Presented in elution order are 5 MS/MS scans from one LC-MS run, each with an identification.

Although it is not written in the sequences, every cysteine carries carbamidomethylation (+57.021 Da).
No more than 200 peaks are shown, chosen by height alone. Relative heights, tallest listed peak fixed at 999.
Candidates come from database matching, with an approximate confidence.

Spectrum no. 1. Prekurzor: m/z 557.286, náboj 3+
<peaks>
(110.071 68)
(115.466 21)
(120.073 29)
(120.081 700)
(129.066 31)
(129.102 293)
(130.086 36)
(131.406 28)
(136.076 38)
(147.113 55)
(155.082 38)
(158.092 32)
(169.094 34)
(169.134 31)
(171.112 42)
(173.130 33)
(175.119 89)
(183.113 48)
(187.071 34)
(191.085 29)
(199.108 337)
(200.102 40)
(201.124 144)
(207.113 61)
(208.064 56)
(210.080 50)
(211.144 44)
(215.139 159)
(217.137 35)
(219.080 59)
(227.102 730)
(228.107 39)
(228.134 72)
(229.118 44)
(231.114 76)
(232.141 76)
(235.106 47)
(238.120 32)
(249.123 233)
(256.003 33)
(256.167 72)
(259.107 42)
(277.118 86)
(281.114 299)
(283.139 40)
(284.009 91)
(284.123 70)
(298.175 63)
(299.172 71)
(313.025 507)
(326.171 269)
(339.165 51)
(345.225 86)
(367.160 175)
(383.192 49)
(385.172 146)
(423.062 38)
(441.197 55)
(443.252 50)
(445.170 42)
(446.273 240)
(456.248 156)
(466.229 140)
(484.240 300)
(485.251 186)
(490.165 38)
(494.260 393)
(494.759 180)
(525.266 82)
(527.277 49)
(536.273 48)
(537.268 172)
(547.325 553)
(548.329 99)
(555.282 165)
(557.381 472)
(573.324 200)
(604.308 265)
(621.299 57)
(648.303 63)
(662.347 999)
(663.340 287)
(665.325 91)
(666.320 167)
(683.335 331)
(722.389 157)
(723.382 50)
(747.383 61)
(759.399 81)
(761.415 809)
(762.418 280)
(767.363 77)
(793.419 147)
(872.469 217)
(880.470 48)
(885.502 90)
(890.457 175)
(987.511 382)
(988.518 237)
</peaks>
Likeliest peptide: TGPEVAQPEVDTTLGR
P(correct): 0.98
Mods: none
Annotation:
y6: 662.347
y7: 761.415
int. PE: 227.102
y5: 547.325
y9(2+): 494.260
y9: 987.511
int. PE-CO: 199.108
b7: 683.335
b5: 484.240
y7 13C: 762.418
int. PEV: 326.171
y4: 446.273
y9 13C: 988.518
y9-H2O(2+): 485.251
y9(2+) 13C: 494.759
y8: 890.457
b4-H2O: 367.160
b6-H2O: 537.268
b6: 555.282
int. TL: 215.139
a5: 456.248
b4: 385.172
int. EV-CO: 201.124
b5-H2O: 466.229
y5 13C: 548.329
b7-H2O: 665.325
y1: 175.119
y3: 345.225
int. PEVAQ: 525.266
y2: 232.141
a3: 228.134
int. VAQ: 299.172
int. GPE: 284.123
y14-H2O(2+): 747.383
int. PEVD: 441.197
int. GPEV: 383.192
int. EV: 229.118
int. VA: 171.112
int. AQ: 200.102
int. PE 13C: 228.107
int. GP: 155.082
y1-NH3: 158.092
b3-H2O: 238.120

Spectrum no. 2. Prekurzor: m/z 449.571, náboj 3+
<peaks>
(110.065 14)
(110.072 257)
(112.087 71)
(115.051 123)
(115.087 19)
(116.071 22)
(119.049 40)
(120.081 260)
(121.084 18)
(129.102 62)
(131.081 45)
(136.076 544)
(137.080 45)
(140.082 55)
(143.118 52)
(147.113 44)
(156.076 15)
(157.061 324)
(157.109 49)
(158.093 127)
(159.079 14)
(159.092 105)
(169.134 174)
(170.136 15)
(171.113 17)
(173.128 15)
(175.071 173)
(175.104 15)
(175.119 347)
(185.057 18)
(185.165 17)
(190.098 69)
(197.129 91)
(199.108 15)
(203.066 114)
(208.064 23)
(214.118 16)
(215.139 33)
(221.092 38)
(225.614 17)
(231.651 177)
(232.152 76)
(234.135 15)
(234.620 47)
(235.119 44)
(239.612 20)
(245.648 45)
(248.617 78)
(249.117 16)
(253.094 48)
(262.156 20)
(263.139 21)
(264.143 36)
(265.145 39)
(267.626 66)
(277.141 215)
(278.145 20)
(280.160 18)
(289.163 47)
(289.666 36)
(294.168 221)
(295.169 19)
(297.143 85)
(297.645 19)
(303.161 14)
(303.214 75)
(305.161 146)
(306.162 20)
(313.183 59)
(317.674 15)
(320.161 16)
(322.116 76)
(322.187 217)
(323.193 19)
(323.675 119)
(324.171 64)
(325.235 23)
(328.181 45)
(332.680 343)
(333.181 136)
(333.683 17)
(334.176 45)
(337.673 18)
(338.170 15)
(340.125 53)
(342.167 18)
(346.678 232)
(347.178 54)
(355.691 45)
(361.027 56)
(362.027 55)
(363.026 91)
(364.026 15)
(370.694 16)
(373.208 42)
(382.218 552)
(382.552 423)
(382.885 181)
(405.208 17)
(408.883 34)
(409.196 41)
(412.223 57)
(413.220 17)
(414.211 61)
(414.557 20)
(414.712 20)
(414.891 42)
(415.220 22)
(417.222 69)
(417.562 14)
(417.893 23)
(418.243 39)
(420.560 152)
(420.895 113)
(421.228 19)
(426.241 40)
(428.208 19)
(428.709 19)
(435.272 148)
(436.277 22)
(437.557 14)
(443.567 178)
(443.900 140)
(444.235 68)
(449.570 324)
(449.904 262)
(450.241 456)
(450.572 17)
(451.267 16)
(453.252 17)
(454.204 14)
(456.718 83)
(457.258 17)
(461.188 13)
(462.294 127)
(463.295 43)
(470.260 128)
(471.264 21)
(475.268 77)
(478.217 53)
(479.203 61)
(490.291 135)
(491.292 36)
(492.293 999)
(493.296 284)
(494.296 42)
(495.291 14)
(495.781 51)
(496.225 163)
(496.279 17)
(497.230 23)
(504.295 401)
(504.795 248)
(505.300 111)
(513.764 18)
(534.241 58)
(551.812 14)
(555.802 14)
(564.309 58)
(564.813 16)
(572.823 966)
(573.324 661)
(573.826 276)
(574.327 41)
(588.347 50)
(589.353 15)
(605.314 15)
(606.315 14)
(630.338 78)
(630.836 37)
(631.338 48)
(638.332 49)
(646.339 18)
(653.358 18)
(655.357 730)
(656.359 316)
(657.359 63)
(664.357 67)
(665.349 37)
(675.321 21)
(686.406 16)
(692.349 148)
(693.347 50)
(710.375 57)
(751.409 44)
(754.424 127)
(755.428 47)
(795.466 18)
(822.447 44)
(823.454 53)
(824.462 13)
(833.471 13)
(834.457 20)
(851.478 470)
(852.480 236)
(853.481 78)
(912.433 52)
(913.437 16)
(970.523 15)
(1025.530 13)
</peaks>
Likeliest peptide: SDHRPVYGLFR
P(correct): 0.99
Mods: none
Annotation:
y4: 492.293
y9(2+): 572.823
y5: 655.357
y9(2+) 13C: 573.324
y9(3+): 382.218
imm Y: 136.076
y7: 851.478
y9(3+) 13C: 382.552
y8(2+): 504.295
y1: 175.119
p(3+): 449.570
y5 13C: 656.359
y4 13C: 493.296
y9(2+) 13C2: 573.826
p(3+) 13C: 449.904
imm F: 120.081
imm H: 110.072
y8(2+) 13C: 504.795
y7 13C: 852.480
b6(2+): 346.678
int. HR: 294.168
y2: 322.187
y9(3+) 13C2: 382.885
p-H2O(3+): 443.567
int. PV-CO: 169.134
a2: 175.071
b4: 496.225
y10(3+): 420.560
y3: 435.272
b6: 692.349
y2-NH3: 305.161
p-H2O(3+) 13C: 443.900
int. HRPV: 490.291
y1-NH3: 158.093
y6: 754.424
b2: 203.066
y10(3+) 13C: 420.895
y8(2+) 13C2: 505.300
int. PV: 197.129
b5(2+): 297.143
b8(2+): 456.718
b4(2+): 248.617
y10(2+): 630.338
y7 13C2: 853.481
y4-NH3: 475.268
b3-H2O: 322.116
imm R-NH3: 112.087
p-H2O(3+) 13C2: 444.235
a6: 664.357
y5 13C2: 657.359
b4-NH3: 479.203
y9-NH3(2+): 564.309
b6(2+) 13C: 347.178
b4-H2O: 478.217
b3: 340.125
int. GL-CO: 143.118
b8: 912.433
y8-NH3(2+): 495.781
b6 13C: 693.347
y1-H2O: 157.109
y5-NH3: 638.332
y10(2+) 13C2: 631.338
int. DH: 253.094
y6 13C: 755.428
imm Y 13C: 137.080
y5(2+): 328.181
int. YGL: 334.176
y4 13C2: 494.296
int. DHR: 409.196
y9(2+) 13C3: 574.327
y7(2+): 426.241
y3-NH3: 418.243
int. YG: 221.092
y10(2+) 13C: 630.836
int. HRPV 13C: 491.292
b4 13C: 497.230
y3 13C: 436.277
int. VY: 263.139
b6-NH3: 675.321
b4-H2O(2+): 239.612
y7-NH3: 834.457
y2-NH3 13C: 306.162
y10(3+) 13C2: 421.228
y2 13C: 323.193
int. HR 13C: 295.169
b5(2+) 13C: 297.645
b7(2+) 13C: 428.709
b7(2+): 428.208
imm F 13C: 121.084
b6-H2O(2+): 337.673
b2-H2O: 185.057
y8-NH3(2+) 13C: 496.279
int. GL: 171.113
y9-NH3(2+) 13C: 564.813
b4(2+) 13C: 249.117
int. VYG: 320.161
b8 13C: 913.437
int. PV-CO 13C: 170.136

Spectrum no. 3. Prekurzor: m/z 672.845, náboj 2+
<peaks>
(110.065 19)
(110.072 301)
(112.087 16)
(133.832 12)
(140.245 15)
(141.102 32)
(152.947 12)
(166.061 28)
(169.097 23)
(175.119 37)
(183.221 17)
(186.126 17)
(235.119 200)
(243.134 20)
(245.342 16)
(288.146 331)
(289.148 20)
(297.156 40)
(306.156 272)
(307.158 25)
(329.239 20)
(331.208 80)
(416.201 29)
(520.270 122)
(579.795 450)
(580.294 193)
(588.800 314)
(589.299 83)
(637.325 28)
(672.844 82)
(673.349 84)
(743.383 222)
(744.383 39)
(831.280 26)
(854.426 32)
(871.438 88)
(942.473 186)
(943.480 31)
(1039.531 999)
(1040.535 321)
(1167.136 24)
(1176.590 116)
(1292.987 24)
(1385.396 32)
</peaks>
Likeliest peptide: APHPAQPWEGVR
P(correct): 0.99
Mods: none
Annotation:
y9: 1039.531
y10-H2O(2+): 579.795
b3-H2O: 288.146
y9 13C: 1040.535
y10(2+): 588.800
imm H: 110.072
b3: 306.156
y6: 743.383
int. PH: 235.119
y10-H2O(2+) 13C: 580.294
y8: 942.473
y9(2+): 520.270
y10: 1176.590
y7: 871.438
p(2+) 13C: 673.349
y10(2+) 13C: 589.299
p(2+): 672.844
y3: 331.208
int. PAQ: 297.156
y6 13C: 744.383
y1: 175.119
a2: 141.102
y8 13C: 943.480
y11(2+): 637.325
b3 13C: 307.158
b2: 169.097
b3-H2O 13C: 289.148
imm R-NH3: 112.087

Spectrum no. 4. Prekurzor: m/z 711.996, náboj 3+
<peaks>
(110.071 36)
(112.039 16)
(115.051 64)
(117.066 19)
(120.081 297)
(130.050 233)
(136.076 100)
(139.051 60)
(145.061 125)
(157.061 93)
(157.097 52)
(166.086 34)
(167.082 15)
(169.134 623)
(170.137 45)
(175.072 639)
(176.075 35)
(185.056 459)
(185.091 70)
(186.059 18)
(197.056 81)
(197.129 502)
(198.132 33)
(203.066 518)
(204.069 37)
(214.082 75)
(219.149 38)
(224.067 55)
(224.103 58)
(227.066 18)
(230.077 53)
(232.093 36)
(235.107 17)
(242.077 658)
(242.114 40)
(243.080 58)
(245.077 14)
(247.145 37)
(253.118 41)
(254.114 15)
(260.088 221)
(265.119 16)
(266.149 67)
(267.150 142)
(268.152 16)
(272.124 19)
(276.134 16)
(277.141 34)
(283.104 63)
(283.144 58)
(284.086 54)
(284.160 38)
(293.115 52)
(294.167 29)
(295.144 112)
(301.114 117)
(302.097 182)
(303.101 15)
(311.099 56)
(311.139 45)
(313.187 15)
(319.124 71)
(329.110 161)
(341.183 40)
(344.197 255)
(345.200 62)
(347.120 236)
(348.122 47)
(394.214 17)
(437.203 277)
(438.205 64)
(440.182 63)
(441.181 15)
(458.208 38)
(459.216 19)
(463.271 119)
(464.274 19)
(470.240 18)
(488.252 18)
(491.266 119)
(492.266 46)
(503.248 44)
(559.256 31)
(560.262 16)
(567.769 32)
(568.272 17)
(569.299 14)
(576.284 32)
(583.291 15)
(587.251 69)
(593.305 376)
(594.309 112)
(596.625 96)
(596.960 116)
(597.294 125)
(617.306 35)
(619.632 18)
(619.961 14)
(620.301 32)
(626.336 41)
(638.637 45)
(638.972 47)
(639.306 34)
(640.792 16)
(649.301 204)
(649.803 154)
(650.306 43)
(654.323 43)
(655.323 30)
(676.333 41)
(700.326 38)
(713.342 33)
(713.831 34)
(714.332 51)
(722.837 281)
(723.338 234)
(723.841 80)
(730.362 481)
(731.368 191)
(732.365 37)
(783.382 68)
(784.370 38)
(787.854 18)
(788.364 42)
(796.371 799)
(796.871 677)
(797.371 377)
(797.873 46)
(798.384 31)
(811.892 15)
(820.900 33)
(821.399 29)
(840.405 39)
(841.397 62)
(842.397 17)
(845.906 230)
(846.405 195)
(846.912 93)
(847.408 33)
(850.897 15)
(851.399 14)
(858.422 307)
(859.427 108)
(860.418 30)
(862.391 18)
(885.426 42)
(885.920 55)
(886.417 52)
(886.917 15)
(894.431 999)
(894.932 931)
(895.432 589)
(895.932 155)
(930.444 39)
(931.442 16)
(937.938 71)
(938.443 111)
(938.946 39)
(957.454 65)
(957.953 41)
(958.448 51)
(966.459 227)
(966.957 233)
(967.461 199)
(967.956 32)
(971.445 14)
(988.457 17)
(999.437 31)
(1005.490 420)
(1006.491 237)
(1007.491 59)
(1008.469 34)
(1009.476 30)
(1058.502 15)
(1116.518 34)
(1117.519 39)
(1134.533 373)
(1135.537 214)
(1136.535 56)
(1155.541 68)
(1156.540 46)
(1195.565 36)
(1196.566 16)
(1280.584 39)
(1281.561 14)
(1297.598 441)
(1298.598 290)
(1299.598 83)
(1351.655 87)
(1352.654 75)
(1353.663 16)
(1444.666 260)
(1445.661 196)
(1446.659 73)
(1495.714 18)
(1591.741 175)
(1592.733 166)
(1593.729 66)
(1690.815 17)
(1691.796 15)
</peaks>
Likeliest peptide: DSGSPVFFYEFQHRPSSF
P(correct): 0.99
Mods: none
Annotation:
y14(2+): 894.431
y14(2+) 13C: 894.932
y12(2+): 796.371
y12(2+) 13C: 796.871
b3-H2O: 242.077
a2: 175.072
int. PV-CO: 169.134
y14(2+) 13C2: 895.432
b2: 203.066
int. PV: 197.129
y6: 730.362
b2-H2O: 185.056
y10: 1297.598
y8: 1005.490
y12(2+) 13C2: 797.371
y5: 593.305
y9: 1134.533
y7: 858.422
imm F: 120.081
y10 13C: 1298.598
y11(2+): 722.837
y4: 437.203
y11: 1444.666
int. PVF: 344.197
y8 13C: 1006.491
b4: 347.120
y11(2+) 13C: 723.338
y16(2+) 13C: 966.957
y13(2+): 845.906
y16(2+): 966.459
b3: 260.088
y9 13C: 1135.537
y10(2+): 649.301
y16(2+) 13C2: 967.461
y11 13C: 1445.661
y13(2+) 13C: 846.405
y6 13C: 731.368
y12: 1591.741
y12 13C: 1592.733
b4-H2O: 329.110
y14(2+) 13C3: 895.932
y10(2+) 13C: 649.803
int. FF-CO: 267.150
int. SG: 145.061
int. PVFF: 491.266
int. FF: 295.144
y5 13C: 594.309
y7 13C: 859.427
imm Y: 136.076
y13(2+) 13C2: 846.912
y10 13C2: 1299.598
y11(2+) 13C2: 723.841
y11 13C2: 1446.659
a4: 319.124
int. SP: 185.091
int. FFYE: 587.251
int. SPV-H2O: 266.149
y12 13C2: 1593.729
y16-H2O(2+): 957.454
y4 13C: 438.205
int. FYE: 440.182
int. PVF 13C: 345.200
y7-NH3: 841.397
y8 13C2: 1007.491
int. GSP-H2O: 224.103
b3-H2O 13C: 243.080
int. FY-CO: 283.144
y9 13C2: 1136.535
y14-NH3(2+): 885.920
int. SP-CO: 157.097
y14-NH3(2+) 13C: 886.417
int. YE: 293.115
y16-H2O(2+) 13C2: 958.448
y11-H2O(2+) 13C: 714.332
b4 13C: 348.122
y12(2+) 13C3: 797.873
int. PVFF 13C: 492.266
int. PV-CO 13C: 170.137
int. FY: 311.139
y8(2+): 503.248
y10(2+) 13C2: 650.306
y14-H2O(2+): 885.426
y16-H2O(2+) 13C: 957.953
y2: 253.118
int. GSP: 242.114
int. GSPV: 341.183
y7-H2O: 840.405
y9-H2O 13C: 1117.519
int. VF-CO: 219.149
int. SPV: 284.160
int. FFY: 458.208
int. VF: 247.145
y6 13C2: 732.365
b2 13C: 204.069
imm H: 110.071
a3: 232.093
a2 13C: 176.075
y9-H2O: 1116.518
y11-H2O(2+): 713.831
y1: 166.086
y13(2+) 13C3: 847.408
int. PV 13C: 198.132
y16(2+) 13C3: 967.956
y9(2+): 567.769
y9-NH3(2+): 559.256
int. HR: 294.167
int. SG-CO: 117.066
int. PSS: 272.124
int. FFY 13C: 459.216
y12-NH3(2+): 787.854
b2-H2O 13C: 186.059
y9(2+) 13C: 568.272
y13: 1690.815
int. VFF: 394.214
y2-H2O: 235.107
y8-NH3: 988.457
y7-NH3 13C: 842.397
y10-NH3(2+): 640.792
int. FF-CO 13C: 268.152
int. FQ: 276.134
int. YE-CO: 265.119
y14-NH3(2+) 13C2: 886.917
int. SP-H2O: 167.082
int. PSS-H2O: 254.114
int. FQHR: 569.299

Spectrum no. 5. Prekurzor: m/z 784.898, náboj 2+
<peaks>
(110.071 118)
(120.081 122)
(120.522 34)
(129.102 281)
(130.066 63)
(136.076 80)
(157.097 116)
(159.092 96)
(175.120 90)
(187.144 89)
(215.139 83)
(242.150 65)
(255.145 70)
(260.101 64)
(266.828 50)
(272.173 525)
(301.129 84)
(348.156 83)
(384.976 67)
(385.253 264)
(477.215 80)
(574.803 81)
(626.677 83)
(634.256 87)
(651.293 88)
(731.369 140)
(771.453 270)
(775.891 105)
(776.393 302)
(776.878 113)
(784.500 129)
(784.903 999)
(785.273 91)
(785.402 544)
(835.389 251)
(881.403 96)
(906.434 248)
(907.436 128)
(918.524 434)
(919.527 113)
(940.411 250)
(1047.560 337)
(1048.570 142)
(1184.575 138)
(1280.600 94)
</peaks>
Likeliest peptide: GVNNHEFSWLIPR
P(correct): 0.90
Mods: none
Annotation:
p(2+): 784.903
p(2+) 13C: 785.402
y2: 272.173
y7: 918.524
y8: 1047.560
p-NH3(2+): 776.393
a2: 129.102
y6: 771.453
y3: 385.253
y8 13C: 1048.570
imm F: 120.081
imm H: 110.071
b2: 157.097
y7 13C: 919.527
p-H2O(2+): 775.891
imm W: 159.092
b11-NH3: 1280.600
y1: 175.120
b6: 651.293
b6-NH3: 634.256
y2-NH3: 255.145

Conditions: Source organism: Homo sapiens. Method used for fragmentation: HCD.